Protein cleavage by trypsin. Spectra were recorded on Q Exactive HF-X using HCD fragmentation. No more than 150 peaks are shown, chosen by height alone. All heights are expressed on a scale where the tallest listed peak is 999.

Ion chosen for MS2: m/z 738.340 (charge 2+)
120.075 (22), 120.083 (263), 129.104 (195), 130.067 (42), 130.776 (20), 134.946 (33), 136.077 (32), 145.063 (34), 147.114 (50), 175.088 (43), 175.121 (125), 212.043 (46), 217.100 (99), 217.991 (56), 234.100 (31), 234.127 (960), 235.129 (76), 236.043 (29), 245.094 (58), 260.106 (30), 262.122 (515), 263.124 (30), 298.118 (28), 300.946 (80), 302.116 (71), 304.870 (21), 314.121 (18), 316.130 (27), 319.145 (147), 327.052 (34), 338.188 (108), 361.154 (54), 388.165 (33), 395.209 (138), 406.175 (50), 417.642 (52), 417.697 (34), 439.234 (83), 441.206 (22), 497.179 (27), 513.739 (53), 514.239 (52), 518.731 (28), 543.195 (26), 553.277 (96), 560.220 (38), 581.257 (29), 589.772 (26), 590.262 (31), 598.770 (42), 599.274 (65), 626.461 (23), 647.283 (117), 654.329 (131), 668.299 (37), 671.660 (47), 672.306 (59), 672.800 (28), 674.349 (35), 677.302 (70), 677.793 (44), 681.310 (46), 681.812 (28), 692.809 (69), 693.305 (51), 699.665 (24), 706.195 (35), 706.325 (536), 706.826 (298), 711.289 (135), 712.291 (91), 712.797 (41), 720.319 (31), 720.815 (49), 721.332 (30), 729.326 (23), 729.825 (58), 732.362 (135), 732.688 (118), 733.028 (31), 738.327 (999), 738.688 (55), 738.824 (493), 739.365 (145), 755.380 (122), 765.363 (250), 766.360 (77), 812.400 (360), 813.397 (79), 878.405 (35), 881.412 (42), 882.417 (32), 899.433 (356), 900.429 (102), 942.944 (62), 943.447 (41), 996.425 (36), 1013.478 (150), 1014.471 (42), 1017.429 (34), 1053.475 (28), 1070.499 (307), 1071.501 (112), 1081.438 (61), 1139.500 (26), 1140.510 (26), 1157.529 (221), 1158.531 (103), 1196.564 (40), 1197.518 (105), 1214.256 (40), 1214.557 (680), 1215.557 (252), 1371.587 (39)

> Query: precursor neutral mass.
First m/z − 1.00728, then × 2: 1474.665 Da.

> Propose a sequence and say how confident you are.
NFGSGNSGTTNTYR
Confidence: confident

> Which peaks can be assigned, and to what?
a2 = 234.127 | y12 = 1214.557 | b2 = 262.122 | y7 = 812.400 | y8 = 899.433 | y10 = 1070.499 | immonium F = 120.083 | y12 13C = 1215.557 | y11 = 1157.529 | y9 = 1013.478 | b3 = 319.145 | y5 = 654.329 | y1 = 175.121 | y6 = 755.380 | y10 13C = 1071.501 | y2 = 338.188 | y12-17 = 1197.518 | y11 13C = 1158.531 | y8 13C = 900.429 | y4 = 553.277 | y3 = 439.234 | y7 13C = 813.397 | a2 13C = 235.129 | b3-17 = 302.116 | y12-17(2+) = 599.274 | y13-18(2+) = 672.306 | b2-17 = 245.094 | p-17(2+) = 729.825 | b4 = 406.175 | y13(2+) = 681.310 | y8-18 = 881.412 | y12-18(2+) = 598.770 | b6-17 = 560.220 | internal GS = 145.063 | b4-18 = 388.165 | immonium Y = 136.077 | y8-18 13C = 882.417 | b2 13C = 263.124 | y13(2+) 13C = 681.812 | y10-17 = 1053.475 | internal GSGN = 316.130 | y11-17 = 1140.510 | p-18(2+) = 729.326

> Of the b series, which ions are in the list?
b2, b3 and b4.

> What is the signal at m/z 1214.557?
m/z 1214.557 is y12: the last 12 residues (GSGNSGTTNTYR), charge 1+.